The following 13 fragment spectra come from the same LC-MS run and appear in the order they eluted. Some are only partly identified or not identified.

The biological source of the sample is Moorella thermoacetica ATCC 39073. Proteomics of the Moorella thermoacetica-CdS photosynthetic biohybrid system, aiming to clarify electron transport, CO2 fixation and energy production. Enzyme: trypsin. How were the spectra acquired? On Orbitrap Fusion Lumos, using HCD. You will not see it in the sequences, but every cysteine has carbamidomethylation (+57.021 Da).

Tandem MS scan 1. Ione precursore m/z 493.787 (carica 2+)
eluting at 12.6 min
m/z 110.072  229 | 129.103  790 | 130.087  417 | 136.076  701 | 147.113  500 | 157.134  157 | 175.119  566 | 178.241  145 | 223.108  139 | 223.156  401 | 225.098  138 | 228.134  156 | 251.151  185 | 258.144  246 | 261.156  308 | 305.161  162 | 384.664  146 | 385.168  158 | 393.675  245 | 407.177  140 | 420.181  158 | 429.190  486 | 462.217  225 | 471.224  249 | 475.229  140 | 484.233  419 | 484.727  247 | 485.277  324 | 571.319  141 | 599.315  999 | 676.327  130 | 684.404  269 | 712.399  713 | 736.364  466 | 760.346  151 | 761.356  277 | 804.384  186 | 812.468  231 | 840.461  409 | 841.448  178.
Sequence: LRAEELQK
Match probability: 0.90
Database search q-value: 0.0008
Assigned peaks: {"b(5)": 599.315, "y(1)-H2O": 129.103, "b(6)": 712.399, "y(1)": 147.113, "y(1)-NH3": 130.087, "b(7)": 840.461, "precursor-NH3 2+": 485.277, "a(6)": 684.404, "y(2)-NH3": 258.144, "a(7)": 812.468, "a(5)": 571.319}

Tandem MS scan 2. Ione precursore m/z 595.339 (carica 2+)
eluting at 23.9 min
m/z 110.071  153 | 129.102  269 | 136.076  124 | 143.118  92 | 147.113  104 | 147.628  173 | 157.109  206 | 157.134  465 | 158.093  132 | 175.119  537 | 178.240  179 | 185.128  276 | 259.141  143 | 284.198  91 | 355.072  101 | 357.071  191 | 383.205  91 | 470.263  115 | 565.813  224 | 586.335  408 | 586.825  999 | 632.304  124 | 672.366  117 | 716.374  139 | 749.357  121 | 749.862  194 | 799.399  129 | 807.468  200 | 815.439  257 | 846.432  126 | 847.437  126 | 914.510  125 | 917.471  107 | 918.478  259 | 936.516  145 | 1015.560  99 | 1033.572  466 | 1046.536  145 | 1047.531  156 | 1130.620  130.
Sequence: RPEYVAVVTR
Match probability: 0.99
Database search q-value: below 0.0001
Assigned peaks: {"precursor-NH3 2+": 586.825, "y(1)": 175.119, "y(9)": 1033.572, "precursor-H2O 2+": 586.335, "b(7)": 815.439, "y(1)-H2O": 157.109, "y(7)": 807.468, "y(8)": 936.516, "y(2)-NH3": 259.141, "b(6)": 716.374, "y(1)-NH3": 158.093, "b(8)": 914.510, "imm. Y": 136.076, "b(9)": 1015.560, "b(3)": 383.205}
Another precursor seems to contribute: ALVAGEGHQASSPSEAIR (3+), giving b(2) 185.128, b(3) 284.198, y(6) 672.366, y(8) 846.432, y(9) 917.471

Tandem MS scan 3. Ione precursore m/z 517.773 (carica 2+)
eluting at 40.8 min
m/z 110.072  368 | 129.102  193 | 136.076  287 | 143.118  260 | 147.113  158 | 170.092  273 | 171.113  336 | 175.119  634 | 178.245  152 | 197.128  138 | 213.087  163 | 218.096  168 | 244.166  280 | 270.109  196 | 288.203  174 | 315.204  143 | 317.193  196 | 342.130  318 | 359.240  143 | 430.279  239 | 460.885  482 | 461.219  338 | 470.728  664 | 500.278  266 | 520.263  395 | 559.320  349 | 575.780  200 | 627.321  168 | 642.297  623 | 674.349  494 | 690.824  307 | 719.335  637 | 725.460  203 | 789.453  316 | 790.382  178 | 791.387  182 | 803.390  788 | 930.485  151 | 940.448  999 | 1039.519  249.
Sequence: NMTM[Oxidation]ILAPK
Match probability: 0.90
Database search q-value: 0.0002
Assigned peaks: {"y(7)": 789.453, "y(2)": 244.166, "y(7)-CH4SO": 725.460, "y(1)-H2O": 129.102, "b(7)": 791.387, "a(2)": 218.096, "y(1)": 147.113, "y(3)": 315.204}

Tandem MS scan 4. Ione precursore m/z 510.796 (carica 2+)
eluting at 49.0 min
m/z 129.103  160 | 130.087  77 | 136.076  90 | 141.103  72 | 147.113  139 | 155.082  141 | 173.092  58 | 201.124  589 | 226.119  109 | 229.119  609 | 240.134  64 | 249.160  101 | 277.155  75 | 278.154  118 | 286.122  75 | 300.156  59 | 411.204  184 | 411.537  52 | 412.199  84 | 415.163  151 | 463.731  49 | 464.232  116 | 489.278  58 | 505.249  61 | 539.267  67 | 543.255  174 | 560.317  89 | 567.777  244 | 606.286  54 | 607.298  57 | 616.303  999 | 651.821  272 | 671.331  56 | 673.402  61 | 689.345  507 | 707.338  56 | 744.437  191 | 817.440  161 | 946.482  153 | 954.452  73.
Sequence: YLALAGVASR
Match probability: 0.90
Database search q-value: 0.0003
Assigned peaks: {"y(8)": 744.437, "a(2)": 249.160, "imm. Y": 136.076, "y(6)": 560.317, "b(2)": 277.155, "y(7)": 673.402, "y(5)": 489.278}
Another precursor seems to contribute: VEAPGMEKPQWMK (3+), giving y(1) 147.113, b(2) 229.119, y(2) 278.154, b(3) 300.156, y(3) 464.232, y(5) 689.345, y(6) 817.440, y(7) 946.482

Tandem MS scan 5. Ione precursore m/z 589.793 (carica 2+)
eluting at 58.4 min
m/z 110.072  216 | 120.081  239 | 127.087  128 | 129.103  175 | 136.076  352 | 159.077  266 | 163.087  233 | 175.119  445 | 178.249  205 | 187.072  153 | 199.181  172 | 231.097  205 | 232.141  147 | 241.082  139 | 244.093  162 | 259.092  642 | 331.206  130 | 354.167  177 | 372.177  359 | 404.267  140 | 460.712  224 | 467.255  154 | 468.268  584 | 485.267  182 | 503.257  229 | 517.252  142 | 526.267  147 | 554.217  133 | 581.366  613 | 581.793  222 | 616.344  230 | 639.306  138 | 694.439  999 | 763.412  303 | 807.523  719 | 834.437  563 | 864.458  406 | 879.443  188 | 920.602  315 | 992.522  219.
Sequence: DAGATFIVNDR
Match probability: 0.99
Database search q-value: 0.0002
Assigned peaks: {"y(1)": 175.119, "y(7)": 864.458, "y(6)": 763.412, "a(2)": 159.077, "imm. F": 120.081, "y(5)": 616.344, "y(4)": 503.257, "y(9)": 992.522, "b(3)": 244.093, "b(2)": 187.072}
Another precursor seems to contribute: EEIILLHVGR (2+), giving y(2) 232.141, b(2) 259.092, b(3) 372.177, y(4) 468.268, y(6) 694.439, y(7) 807.523, y(8) 920.602

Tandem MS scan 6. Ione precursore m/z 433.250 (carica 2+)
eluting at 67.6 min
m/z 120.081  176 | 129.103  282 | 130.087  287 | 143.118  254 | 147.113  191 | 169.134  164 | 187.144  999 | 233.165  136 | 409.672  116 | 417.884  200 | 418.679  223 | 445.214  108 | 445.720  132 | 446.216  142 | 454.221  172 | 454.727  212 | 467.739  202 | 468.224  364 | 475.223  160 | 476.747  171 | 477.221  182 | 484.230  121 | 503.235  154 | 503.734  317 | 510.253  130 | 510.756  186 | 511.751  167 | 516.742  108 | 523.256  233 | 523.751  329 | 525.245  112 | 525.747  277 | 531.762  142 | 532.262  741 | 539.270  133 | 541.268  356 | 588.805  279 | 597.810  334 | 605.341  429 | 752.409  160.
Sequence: LFGLYPR
Match probability: 0.90
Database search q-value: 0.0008
Assigned peaks: {"y(5)": 605.341, "imm. F": 120.081, "y(6)": 752.409, "a(2)": 233.165}

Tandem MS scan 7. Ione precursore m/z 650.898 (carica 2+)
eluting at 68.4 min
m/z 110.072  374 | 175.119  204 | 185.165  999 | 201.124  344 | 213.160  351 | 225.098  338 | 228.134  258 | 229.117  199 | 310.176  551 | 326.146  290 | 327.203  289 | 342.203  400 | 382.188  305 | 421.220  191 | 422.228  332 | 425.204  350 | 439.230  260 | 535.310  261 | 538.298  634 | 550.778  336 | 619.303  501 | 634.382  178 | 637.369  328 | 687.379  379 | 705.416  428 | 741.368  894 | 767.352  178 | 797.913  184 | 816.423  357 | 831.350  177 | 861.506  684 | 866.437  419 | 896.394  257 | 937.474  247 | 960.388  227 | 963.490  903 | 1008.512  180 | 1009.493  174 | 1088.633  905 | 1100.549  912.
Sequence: VLGGLGVAVISTSK
Match probability: 0.99
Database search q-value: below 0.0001
Assigned peaks: {"a(2)": 185.165, "y(12)": 1088.633, "y(9)": 861.506, "y(7)": 705.416, "b(2)": 213.160, "y(4)": 422.228, "b(4)": 327.203, "y(5)": 535.310, "LGG internal": 228.134, "y(6)": 634.382}

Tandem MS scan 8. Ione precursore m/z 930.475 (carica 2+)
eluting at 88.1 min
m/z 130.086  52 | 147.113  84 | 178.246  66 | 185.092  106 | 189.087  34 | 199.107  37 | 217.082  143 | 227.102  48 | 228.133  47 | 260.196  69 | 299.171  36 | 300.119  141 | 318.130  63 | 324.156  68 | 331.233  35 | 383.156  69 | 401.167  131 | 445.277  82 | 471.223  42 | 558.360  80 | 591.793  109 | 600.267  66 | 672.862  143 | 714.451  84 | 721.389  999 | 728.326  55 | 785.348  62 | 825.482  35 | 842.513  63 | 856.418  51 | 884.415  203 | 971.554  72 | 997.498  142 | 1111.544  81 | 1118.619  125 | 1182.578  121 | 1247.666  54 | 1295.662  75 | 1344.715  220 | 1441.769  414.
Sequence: TDTTPPEFEQGVINAIK
Match probability: 0.99
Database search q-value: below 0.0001
Assigned peaks: {"y(13) 2+": 721.389, "y(13)": 1441.769, "y(12)": 1344.715, "y(12) 2+": 672.862, "b(2)": 217.082, "b(3)-H2O": 300.119, "b(4)-H2O": 401.167, "y(10)": 1118.619, "y(7)": 714.451, "y(1)": 147.113, "y(4)": 445.277, "y(5)": 558.360, "y(9)": 971.554, "y(2)": 260.196, "PPE internal": 324.156, "PPEFE internal": 600.267, "b(3)": 318.130, "y(8)": 842.513, "PPEFEQ internal": 728.326, "y(11)": 1247.666, "y(1)-NH3": 130.086, "PE internal": 227.102, "IN internal": 228.133, "PPEF internal": 471.223, "TP internal": 199.107, "INA internal": 299.171, "y(3)": 331.233, "y(8)-NH3": 825.482, "a(2)": 189.087}

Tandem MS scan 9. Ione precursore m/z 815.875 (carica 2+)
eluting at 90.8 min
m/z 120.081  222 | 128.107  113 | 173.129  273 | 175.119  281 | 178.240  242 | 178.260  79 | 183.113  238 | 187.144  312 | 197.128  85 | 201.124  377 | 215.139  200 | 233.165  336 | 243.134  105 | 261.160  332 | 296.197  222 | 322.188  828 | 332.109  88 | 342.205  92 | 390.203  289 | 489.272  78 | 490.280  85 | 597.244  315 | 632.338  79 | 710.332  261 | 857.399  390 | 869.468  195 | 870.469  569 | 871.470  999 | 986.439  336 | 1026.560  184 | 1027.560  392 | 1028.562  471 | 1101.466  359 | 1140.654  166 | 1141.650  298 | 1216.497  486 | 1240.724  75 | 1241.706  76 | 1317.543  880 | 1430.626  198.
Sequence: VTITDDEFICDFR
Match probability: 0.99
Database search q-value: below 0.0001
Assigned peaks: {"y(10)": 1317.543, "y(2)": 322.188, "y(9)": 1216.497, "y(6)": 857.399, "b(2)": 201.124, "y(8)": 1101.466, "FI-CO internal": 233.165, "y(7)": 986.439, "FI internal": 261.160, "y(4)": 597.244, "TI-CO internal": 187.144, "EFI internal": 390.203, "y(1)": 175.119, "a(2)": 173.129, "y(5)": 710.332, "b(2)-H2O": 183.113, "imm. F": 120.081, "b(3)-H2O": 296.197, "TI internal": 215.139, "y(11)": 1430.626, "TDD internal": 332.109, "TI-H2O internal": 197.128}

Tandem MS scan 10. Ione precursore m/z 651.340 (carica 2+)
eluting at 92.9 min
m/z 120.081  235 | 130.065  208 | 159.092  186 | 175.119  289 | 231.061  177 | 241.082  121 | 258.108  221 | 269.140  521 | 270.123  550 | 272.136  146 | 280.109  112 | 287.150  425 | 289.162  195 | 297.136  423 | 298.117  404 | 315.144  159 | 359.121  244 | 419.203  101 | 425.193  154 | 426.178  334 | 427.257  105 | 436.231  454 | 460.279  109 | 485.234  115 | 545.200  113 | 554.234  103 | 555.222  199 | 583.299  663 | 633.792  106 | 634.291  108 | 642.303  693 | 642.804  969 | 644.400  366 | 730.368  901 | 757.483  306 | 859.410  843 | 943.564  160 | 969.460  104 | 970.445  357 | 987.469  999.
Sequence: DDQWIAIELAK
Match probability: 0.90
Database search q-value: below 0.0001
Assigned peaks: {"y(6)": 644.400, "y(7)": 757.483, "b(3)": 359.121, "imm. W": 159.092, "b(2)": 231.061, "y(8)": 943.564, "b(4)": 545.200, "y(4)": 460.279}
Another precursor seems to contribute: QWQEFFFNR (2+), giving y(1) 175.119, y(2) 289.162, b(2) 315.144, y(3) 436.231, y(4) 583.299, y(5) 730.368, y(6) 859.410, y(7) 987.469

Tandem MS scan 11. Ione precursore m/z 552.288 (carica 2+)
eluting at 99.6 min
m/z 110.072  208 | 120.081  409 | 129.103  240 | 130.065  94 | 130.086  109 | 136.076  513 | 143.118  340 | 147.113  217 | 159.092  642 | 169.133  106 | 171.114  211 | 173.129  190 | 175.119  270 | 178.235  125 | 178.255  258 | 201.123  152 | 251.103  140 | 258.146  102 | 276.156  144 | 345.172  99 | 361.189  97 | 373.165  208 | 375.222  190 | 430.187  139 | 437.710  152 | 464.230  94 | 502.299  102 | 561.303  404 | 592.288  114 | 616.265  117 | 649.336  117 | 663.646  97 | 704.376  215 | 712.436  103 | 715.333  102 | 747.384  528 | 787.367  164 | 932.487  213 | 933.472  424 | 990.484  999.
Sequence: IGWWWVEK
Match probability: 0.99
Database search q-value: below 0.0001
Assigned peaks: {"y(7)": 990.484, "imm. W": 159.092, "y(5)": 747.384, "y(6)": 933.472, "y(4)": 561.303, "a(2)": 143.118, "y(1)-H2O": 129.103, "y(1)": 147.113, "b(2)": 171.114, "WW internal": 373.165, "y(3)": 375.222, "y(2)": 276.156, "GWW internal": 430.187, "GWWW internal": 616.265, "y(1)-NH3": 130.086, "y(2)-H2O": 258.146, "WW-CO internal": 345.172}

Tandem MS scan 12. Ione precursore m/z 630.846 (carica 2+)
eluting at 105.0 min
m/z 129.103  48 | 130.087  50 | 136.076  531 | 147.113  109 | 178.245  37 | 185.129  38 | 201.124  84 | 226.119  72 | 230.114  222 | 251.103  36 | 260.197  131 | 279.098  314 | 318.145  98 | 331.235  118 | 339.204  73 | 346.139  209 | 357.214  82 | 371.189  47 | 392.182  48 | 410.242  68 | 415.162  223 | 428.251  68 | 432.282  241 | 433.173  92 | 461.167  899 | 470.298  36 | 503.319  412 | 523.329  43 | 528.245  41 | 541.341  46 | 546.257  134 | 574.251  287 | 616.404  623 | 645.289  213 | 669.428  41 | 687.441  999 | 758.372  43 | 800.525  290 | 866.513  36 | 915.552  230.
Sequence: [Gln->pyro-Glu]-QAYDLALATALK
Match probability: 0.99
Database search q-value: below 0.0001
Assigned peaks: {"y(7)": 687.441, "b(4)": 461.167, "y(6)": 616.404, "imm. Y": 136.076, "y(5)": 503.319, "YD internal": 279.098, "y(8)": 800.525, "b(5)": 574.251, "y(4)": 432.282, "y(9)": 915.552, "b(6)": 645.289, "b(3)": 346.139, "a(5)": 546.257, "y(2)": 260.197, "y(3)": 331.235, "y(1)": 147.113, "a(3)": 318.145, "a(4)": 433.173, "ALAT internal": 357.214, "y(1)-NH3": 130.087, "YDL internal": 392.182, "y(1)-H2O": 129.103, "b(7)": 758.372, "y(7)-H2O": 669.428, "LA internal": 185.129, "YD-CO internal": 251.103}

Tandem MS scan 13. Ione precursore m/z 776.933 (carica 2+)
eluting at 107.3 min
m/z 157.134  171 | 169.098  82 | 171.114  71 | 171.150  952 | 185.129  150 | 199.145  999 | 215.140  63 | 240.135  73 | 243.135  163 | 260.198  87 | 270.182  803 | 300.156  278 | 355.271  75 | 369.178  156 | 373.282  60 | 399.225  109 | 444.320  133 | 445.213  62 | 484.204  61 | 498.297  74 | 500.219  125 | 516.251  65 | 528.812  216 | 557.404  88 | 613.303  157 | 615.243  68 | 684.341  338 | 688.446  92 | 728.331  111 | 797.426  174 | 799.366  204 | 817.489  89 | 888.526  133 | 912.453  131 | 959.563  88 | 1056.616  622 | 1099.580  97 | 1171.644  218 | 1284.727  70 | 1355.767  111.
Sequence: IELVNFSYLWLR
Match probability: 0.60
Assigned peaks: {"b(2)": 243.135, "a(2)": 215.140}
Another precursor seems to contribute: VVALDPAAEMLAILK (2+), giving b(2) 199.145, y(2) 260.198, b(3) 270.182, y(3) 373.282, y(4) 444.320, y(5) 557.404, y(6) 688.446, y(7) 817.489, y(8) 888.526, y(9) 959.563, y(10) 1056.616, y(11) 1171.644, y(12) 1284.727, y(13) 1355.767